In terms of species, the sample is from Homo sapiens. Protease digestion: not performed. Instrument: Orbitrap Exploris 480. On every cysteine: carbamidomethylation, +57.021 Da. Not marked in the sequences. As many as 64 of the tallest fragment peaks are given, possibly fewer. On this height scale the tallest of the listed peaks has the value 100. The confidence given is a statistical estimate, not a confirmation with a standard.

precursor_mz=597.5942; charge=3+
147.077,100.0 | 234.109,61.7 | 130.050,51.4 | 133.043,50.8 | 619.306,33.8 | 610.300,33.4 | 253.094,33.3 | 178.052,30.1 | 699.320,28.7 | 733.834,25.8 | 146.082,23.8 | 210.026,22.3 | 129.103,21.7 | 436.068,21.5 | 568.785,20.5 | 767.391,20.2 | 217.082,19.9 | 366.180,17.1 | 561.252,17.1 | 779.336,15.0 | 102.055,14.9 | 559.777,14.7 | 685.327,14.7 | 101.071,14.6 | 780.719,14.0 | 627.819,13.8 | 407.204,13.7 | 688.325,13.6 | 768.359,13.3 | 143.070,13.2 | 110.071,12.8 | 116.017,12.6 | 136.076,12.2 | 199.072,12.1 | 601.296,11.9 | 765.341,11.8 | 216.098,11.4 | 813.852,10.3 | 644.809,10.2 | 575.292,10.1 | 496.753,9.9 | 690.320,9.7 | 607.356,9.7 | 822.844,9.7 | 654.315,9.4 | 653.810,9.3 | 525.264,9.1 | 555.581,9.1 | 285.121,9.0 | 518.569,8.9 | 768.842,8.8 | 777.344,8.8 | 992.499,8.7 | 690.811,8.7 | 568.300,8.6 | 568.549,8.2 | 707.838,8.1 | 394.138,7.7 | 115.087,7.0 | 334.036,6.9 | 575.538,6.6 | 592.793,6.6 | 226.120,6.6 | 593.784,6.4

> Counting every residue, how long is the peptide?
It contains 15 residues.

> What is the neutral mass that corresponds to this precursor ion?
1789.761 Da, obtained as 3 × (m/z − 1.00728).

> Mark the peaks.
[(147.077, "y1 +Q"), (234.109, "y2 +S"), (394.138, "y3 +C"), (253.094, "b2 +DH"), (366.180, "b3 +L"), (607.356, "b5 +KI"), (767.391, "b6 +C"), (992.499, "b8 +PQ"), (496.753, "b8(2+)"), (525.264, "b9(2+) +G"), (568.785, "b10(2+) +S"), (619.306, "b11(2+) +T"), (699.320, "b12(2+) +C"), (779.336, "b13(2+) +C"), (822.844, "b14(2+) +S"), (130.050, "y1-NH3"), (216.098, "y2-H2O"), (217.082, "y2-NH3"), (559.777, "b10-H2O(2+)"), (610.300, "b11-H2O(2+)"), (690.320, "b12-H2O(2+)"), (690.811, "b12-NH3(2+)"), (813.852, "b14-H2O(2+)"), (226.120, "internal PQ"), (101.071, "imm Q"), (110.071, "imm H"), (133.043, "imm C(cam)")]

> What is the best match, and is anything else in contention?
1) DHLKICPQGSTCCSQ (99%)

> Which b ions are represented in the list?
b2, b3, b5, b6, b8, b9, b10, b11, b12, b13 and b14.